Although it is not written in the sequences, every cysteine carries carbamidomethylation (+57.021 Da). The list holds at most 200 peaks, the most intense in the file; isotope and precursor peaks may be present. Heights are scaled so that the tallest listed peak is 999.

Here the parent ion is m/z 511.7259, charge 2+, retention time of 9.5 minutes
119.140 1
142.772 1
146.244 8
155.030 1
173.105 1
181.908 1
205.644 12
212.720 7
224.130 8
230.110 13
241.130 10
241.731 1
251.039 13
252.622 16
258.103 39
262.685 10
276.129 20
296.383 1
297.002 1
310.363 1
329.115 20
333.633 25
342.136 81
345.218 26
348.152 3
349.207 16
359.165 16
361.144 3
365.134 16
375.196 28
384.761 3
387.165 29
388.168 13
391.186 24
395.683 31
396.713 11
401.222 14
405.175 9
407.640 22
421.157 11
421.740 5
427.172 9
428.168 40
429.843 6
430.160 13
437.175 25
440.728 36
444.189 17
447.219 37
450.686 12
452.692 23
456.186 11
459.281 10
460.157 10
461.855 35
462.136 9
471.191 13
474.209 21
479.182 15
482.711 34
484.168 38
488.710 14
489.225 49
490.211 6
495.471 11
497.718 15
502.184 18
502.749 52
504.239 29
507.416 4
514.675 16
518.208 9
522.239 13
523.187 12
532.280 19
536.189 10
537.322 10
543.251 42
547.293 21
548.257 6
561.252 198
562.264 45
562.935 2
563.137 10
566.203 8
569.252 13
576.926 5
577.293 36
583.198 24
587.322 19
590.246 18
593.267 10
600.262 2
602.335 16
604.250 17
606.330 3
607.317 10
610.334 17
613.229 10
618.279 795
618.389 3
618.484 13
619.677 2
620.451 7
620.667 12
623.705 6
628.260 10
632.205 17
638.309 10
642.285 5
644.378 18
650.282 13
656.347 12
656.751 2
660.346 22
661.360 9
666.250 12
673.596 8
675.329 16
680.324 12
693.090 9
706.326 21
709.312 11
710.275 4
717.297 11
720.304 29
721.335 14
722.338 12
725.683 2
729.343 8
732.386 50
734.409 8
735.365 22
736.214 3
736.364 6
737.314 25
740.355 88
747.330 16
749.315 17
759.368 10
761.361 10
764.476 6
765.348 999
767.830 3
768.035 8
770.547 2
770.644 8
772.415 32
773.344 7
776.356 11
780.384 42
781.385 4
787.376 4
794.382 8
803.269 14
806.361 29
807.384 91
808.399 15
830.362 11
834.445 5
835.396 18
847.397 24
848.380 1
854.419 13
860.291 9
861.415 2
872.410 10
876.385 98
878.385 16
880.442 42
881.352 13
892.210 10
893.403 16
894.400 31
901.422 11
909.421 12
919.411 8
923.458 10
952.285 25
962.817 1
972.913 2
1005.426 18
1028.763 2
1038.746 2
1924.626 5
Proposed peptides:
- EQFGGEEAR, confident
Modifications: none
Elemental formula: C42H63N13O17
Monoisotopic mass: 1021.4465 Da
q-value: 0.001
Protein: methionine--tRNA ligase (PDIGIT_LOCUS11859, A0A9W4UMK2)
Protein's organism: Periconia digitata
Peak annotations: 375.196: y3+, 504.239: y4+, 252.622: y4++, 561.252: y5+, 618.279: y6+, 765.348: y7+, 893.403: y8+, 258.103: b2+, 405.175: b3+, 543.251: y5-H2O+, 747.330: y7-H2O+, 876.385: y8-NH3+, 387.165: b3-H2O+, 444.189: b4-H2O+, 502.184: b5-NH3+, 230.110: a2+, 388.168: b3-H2O+ iso1

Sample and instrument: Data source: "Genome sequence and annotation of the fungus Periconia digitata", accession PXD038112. Organism: Periconia digitata. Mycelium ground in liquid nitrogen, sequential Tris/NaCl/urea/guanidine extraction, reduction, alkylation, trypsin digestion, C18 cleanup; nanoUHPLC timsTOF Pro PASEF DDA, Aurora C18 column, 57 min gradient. Proteolytic enzyme: trypsin. Tandem mass spectra were obtained on timsTOF Pro.